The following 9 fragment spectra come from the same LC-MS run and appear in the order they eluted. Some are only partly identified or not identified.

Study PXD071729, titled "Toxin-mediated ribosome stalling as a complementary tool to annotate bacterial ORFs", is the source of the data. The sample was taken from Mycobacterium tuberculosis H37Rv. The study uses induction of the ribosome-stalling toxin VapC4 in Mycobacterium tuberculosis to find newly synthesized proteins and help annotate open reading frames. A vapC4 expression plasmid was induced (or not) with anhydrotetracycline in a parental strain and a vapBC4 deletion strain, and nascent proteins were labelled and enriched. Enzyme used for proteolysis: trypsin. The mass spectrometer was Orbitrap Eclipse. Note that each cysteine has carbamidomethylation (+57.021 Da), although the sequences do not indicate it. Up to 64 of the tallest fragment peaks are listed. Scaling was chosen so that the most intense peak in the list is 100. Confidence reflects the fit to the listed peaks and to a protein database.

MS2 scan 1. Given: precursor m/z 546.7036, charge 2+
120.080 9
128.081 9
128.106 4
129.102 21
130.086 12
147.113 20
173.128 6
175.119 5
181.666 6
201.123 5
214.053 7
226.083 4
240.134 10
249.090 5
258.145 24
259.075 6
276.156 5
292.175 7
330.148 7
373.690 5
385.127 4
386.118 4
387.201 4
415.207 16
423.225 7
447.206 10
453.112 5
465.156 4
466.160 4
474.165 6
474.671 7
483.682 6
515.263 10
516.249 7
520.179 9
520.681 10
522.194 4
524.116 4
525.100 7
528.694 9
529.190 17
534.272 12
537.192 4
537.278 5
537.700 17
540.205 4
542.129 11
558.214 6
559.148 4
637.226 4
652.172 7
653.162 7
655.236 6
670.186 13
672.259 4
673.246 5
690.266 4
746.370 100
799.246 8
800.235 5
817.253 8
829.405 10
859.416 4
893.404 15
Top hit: QNCDQFEK with an aluminium ion in place of three protons (+23.958 Da); the site is not settled
ID confidence: fairly high
Ion assignments: y2-H2O = 258.145, y1-H2O = 129.102, y1 = 147.113, precursor-H2O++ = 537.700, b5 = 670.186, y1-NH3 = 130.086, b4 = 542.129, Imm-F = 120.080, b6 = 817.253, b6-H2O = 799.246, y3 = 423.225, b5-H2O = 652.172, y7-NH3++ isotope = 474.671, b5-NH3 = 653.162, b4-NH3 = 525.100, y7-NH3++ = 474.165, y2 = 276.156, b6-NH3 = 800.235, y5-NH3 = 673.246, b3-NH3 = 386.118, b4-H2O = 524.116, y5-H2O = 672.259, y5 = 690.266, b2-NH3 = 226.083, b3-H2O = 385.127

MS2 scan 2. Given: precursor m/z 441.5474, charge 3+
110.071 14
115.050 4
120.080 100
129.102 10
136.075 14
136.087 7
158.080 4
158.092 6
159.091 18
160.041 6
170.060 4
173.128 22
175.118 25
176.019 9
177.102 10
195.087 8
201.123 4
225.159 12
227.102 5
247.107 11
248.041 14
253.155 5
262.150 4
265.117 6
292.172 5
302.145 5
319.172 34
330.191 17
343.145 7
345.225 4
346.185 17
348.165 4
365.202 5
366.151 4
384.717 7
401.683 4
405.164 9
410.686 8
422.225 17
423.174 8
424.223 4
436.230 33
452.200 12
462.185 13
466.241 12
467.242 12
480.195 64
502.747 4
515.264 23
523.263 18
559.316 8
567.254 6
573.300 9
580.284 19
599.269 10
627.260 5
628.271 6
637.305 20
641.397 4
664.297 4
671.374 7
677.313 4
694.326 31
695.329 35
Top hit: EYWNRPEATR with an M+1 precursor
ID confidence: medium
Ion assignments: y1 = 175.118, y8++ = 515.264, Imm-W = 159.091, y7++ = 422.225, Imm-Y = 136.075, y5 = 573.300, a2 = 265.117, y1-NH3 = 158.092, y6++ = 365.202

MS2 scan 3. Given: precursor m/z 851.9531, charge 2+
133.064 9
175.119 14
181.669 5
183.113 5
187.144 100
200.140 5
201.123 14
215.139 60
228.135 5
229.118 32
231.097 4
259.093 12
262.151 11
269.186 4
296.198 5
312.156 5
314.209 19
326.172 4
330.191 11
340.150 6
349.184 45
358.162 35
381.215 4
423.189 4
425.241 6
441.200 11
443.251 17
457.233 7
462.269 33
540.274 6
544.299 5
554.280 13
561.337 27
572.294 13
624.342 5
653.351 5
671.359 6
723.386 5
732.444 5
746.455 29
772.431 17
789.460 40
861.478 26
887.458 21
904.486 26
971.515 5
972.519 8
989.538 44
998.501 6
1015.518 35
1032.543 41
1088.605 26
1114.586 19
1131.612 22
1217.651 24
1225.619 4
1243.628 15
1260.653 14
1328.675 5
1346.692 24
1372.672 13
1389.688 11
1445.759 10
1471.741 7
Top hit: TIVEEVQDGK[Carbamyl]VISSR
ID confidence: fairly high
Share of listed intensity explained: 74%
Ion assignments: a2 = 187.144, b2 = 215.139, y3 = 349.184, y9 = 1032.543, y7 = 789.460, y9-NH3 = 1015.518, VEE internal = 358.162, y4 = 462.269, VE internal = 229.118, y5 = 561.337, y8 = 904.486, y10 = 1131.612, y8-NH3 = 887.458, y10-NH3 = 1114.586, b3 = 314.209, b4 = 443.251, y7-NH3 = 772.431, y11-NH3 = 1243.628, IS internal = 201.123, y1 = 175.119, y11 = 1260.653, y12-NH3 = 1372.672, b5 = 572.294, b5-H2O = 554.280, EE internal = 259.093, y2 = 262.151, y12 = 1389.688, y13-NH3 = 1471.741, VEEV internal = 457.233, VEE-H2O internal = 340.150, b4-H2O = 425.241, b6 = 671.359, VQ internal = 228.135, IS-H2O internal = 183.113, b3-H2O = 296.198, b6-H2O = 653.351, a5 = 544.299, y6 = 732.444, VQ-CO internal = 200.140, EE-CO internal = 231.097

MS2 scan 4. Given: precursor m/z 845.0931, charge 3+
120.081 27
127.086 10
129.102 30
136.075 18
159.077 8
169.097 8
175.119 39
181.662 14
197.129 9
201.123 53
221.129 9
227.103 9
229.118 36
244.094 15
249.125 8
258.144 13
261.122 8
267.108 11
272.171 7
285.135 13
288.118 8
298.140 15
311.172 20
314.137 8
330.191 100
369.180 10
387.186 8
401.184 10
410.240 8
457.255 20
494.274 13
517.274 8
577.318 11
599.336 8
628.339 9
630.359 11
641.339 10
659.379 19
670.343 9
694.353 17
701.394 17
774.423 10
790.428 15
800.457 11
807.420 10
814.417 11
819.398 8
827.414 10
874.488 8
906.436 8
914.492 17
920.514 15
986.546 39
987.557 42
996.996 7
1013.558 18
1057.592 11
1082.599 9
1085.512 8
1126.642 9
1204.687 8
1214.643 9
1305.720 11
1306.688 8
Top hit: SAESAGYPEADQLSIVNVAVQVER with an M+1 precursor
ID confidence: fairly high
Share of listed intensity explained: 16%
Ion assignments: y1 = 175.119, Imm-Y = 136.075, y9 = 1013.558, y8 = 914.492, y6 = 701.394, y5 = 630.359, y7 = 800.457, y10 = 1126.642, b3 = 288.118, b2 = 159.077

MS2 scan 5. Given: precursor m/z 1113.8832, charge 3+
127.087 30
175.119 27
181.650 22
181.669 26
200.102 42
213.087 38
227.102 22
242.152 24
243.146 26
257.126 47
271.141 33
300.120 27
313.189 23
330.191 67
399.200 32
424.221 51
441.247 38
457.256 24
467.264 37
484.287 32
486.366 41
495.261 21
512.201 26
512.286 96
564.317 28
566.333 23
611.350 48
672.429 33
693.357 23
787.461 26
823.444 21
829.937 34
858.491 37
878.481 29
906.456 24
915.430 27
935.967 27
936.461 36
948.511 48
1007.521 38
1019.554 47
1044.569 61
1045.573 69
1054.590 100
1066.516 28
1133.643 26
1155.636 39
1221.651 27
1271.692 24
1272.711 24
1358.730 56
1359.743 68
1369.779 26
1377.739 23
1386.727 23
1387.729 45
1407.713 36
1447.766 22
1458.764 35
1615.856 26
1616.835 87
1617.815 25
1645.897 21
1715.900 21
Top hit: EAAALAEQMPVTGAGAPDPDSPELAAALEEFIR with an M+2 precursor
ID confidence: low
Ion assignments: y12 isotope = 1359.743, y12 = 1358.730, y8 = 948.511, y9 = 1019.554, y4 = 564.317, y1 = 175.119, b9 = 915.430, y5 = 693.357

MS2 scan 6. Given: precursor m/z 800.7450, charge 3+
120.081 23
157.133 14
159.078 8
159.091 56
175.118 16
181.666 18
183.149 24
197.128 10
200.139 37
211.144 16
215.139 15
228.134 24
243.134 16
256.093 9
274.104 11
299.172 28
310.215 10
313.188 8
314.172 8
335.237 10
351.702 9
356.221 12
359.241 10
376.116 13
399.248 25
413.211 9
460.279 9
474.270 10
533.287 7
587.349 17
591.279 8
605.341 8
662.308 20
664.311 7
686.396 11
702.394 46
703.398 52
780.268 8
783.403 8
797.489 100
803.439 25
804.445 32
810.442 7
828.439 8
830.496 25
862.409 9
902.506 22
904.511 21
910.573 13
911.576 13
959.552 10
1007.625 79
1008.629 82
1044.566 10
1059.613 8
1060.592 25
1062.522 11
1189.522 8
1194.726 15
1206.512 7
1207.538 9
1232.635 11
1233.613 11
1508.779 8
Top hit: ELLAAESM[Oxidation]DTEWPLPLLDLAR with an M+1 precursor
ID confidence: fairly high
Share of listed intensity explained: 43%
Ion assignments: y7 = 797.489, y9 isotope = 1008.629, y9 = 1007.625, Imm-W = 159.091, y12-H2O++ = 703.398, y7++ = 399.248, y5 = 587.349, y1 = 175.118, b2 = 243.134, a2 = 215.139, y8 isotope = 911.576, y8 = 910.573, b3 = 356.221, y3 = 359.241, y4 = 474.270, b11 = 1206.512

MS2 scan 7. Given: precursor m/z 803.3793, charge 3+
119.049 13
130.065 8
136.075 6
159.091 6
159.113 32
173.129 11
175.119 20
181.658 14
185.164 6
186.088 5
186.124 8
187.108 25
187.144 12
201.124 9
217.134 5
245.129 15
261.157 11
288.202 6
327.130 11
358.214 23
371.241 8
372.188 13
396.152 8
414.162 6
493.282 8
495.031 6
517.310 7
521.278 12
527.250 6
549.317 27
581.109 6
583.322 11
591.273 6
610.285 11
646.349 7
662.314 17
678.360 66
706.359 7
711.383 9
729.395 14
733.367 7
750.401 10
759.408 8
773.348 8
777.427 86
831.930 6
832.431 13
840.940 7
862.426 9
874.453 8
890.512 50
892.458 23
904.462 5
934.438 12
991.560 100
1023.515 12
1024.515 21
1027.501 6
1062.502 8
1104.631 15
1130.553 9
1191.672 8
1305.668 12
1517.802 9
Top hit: AASLLDEDMDALEEAWETAGLR with an M+2 precursor
ID confidence: low
Ion assignments: y1 = 175.119, y7 = 832.431, y5 = 517.310, y6 = 646.349, y2 = 288.202, Imm-W = 159.091

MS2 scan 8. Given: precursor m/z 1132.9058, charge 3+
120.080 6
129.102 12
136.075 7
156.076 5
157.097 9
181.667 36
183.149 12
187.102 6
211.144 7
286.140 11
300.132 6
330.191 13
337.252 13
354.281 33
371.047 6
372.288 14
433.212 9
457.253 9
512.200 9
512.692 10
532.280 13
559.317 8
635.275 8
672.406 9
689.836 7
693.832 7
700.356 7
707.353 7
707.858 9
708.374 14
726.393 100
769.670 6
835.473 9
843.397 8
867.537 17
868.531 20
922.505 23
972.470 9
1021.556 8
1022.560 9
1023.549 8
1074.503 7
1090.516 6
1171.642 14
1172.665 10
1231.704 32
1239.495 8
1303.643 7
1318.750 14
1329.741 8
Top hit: GVEFVEDQLGIDNLYEAANSPLVSYLNNALK with an M+1 precursor
ID confidence: fairly high
Share of listed intensity explained: 32%
Ion assignments: y11 = 1231.704, y8 = 922.505, y12 = 1318.750, y13-NH3++ = 708.374, b5 = 532.280, a2 = 129.102, b3 = 286.140, y7 = 835.473, y9 isotope = 1022.560, b4 = 433.212, y6 = 672.406, b2 = 157.097, y9 = 1021.556, y5 = 559.317, b10 = 1074.503, Imm-Y = 136.075, NNA internal = 300.132, Imm-F = 120.080

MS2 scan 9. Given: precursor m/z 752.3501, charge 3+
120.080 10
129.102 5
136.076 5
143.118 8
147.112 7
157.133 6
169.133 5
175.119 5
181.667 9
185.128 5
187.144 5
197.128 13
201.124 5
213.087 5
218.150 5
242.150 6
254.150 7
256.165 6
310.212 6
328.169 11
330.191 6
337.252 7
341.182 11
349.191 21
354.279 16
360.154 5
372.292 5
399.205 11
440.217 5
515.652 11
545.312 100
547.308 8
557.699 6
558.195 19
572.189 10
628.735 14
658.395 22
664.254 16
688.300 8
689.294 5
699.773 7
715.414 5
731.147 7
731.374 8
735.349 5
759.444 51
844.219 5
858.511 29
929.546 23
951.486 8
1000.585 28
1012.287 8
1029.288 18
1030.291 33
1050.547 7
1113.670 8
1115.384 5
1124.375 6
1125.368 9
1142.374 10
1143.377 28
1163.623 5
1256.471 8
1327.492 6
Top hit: MSDPDMIEGIIAAVTIPVMAK with an iron(III) ion in place of three protons (+52.911 Da) (unlocalised)
ID confidence: fairly high
Ion assignments: y5 = 545.312, y7 = 759.444, y8 = 858.511, y10 = 1000.585, y9 = 929.546, y6 = 658.395, y3 = 349.191, b9 = 1029.288, PV internal = 197.128, PVMA internal = 399.205, PVM internal = 328.169, b10 = 1142.374, y11 = 1113.670, y1 = 147.112, IPV internal = 310.212, IA-CO internal = 157.133, AAV internal = 242.150, IAA internal = 256.165, IA internal = 185.128, DP internal = 213.087, y2 = 218.150, y2-NH3 = 201.124, y1-H2O = 129.102, PV-CO internal = 169.133